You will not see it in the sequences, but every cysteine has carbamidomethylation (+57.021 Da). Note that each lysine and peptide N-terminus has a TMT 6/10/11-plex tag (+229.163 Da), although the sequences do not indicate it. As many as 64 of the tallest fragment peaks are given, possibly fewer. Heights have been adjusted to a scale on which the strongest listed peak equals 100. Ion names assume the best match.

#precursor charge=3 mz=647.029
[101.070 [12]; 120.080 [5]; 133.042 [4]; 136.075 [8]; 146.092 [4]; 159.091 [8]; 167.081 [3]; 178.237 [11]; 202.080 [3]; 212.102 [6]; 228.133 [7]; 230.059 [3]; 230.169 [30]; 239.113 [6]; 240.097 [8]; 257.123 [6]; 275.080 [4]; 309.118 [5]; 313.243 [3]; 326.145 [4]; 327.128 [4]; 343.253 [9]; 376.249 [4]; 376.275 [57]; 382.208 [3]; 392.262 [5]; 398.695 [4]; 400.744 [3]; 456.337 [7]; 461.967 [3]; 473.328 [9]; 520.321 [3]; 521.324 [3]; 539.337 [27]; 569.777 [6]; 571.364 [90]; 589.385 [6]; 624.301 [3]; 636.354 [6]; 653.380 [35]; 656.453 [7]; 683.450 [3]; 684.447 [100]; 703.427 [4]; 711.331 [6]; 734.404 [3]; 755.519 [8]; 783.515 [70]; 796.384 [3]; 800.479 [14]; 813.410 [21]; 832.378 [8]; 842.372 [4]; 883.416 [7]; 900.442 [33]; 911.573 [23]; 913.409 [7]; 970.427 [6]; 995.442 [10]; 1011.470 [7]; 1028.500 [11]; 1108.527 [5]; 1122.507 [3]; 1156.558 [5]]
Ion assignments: Q immonium (101.070) | C(cam) immonium (133.042) | Y immonium (136.075) | int. VQ (228.133) | intact tag (230.169) | int. QQ (257.123) | int. CN (275.080) | b1 (343.253) | y1 (376.275) | y4-NH3 2+ (398.695) | b2 (456.337) | y2-H2O (521.324) | y2 (539.337) | y7-H2O 2+ (569.777) | b3 (571.364) | y3-NH3 (636.354) | y3 (653.380) | a4 (656.453) | b4 (684.447) | a5 (755.519) | b5 (783.515) | y4-NH3 (796.384) | y4 (813.410) | y5-NH3 (883.416) | y5 (900.442) | b6 (911.573) | y6-NH3 (1011.470) | y6 (1028.500) | y7 (1156.558)
Candidate: LLDLVQQSCNYK (0.99)
PTMs: only the fixed ones; Molecular formula: C80[13C]8H145N19[15N]2O25S; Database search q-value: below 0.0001; Protein: NHP2-like protein 1 (SNU13, A0ABI7ZC32); Protein positions: 26-37; Organism: Felis catus; Measured neutral mass: 1938.065 Da; Order taken from the database: none

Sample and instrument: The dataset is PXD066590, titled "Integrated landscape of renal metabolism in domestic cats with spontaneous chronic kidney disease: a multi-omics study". In terms of species, the sample is from Felis catus. The sample: material: kidney cortex. The proteins underwent trypsin digestion. The mass spectrometer was Orbitrap Fusion Lumos.